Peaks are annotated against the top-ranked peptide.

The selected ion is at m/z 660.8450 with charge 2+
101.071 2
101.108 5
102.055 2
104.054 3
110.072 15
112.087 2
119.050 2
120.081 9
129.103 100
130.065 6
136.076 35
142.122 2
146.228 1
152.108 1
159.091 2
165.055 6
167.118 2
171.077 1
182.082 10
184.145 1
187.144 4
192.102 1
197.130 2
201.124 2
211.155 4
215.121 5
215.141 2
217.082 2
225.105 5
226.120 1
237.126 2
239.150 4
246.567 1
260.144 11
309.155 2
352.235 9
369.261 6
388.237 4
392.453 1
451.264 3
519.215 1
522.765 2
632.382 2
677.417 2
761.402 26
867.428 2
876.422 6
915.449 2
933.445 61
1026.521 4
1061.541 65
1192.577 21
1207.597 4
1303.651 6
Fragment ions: y3 +RYL at 451.26; y5 +YF at 761.40; y6 +D at 876.42; y7 +G at 933.45; y8 +K at 1061.54; y9 +M at 1192.58; b2 +KM at 260.14; b3 +K at 388.24; b8 at 1026.52; y8-NH3++ at 522.77; a1 at 101.11; Imm-M at 104.05; Imm-R-NH3 at 112.09; Imm-F at 120.08; Imm-Y at 136.08
Candidate sequences:
1. KMKGDYFRYL 99%
Chemical formula: C62H93N15O15S
Precursor mass error: +4.4 ppm
Intensity explained: 53%
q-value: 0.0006
Neutral mass: 1319.675 Da

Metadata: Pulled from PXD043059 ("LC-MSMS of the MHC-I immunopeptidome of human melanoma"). Species: Homo sapiens. These peptides were analyzed without prior protease digestion. The experiment used orbitrap as its mass spectrometer.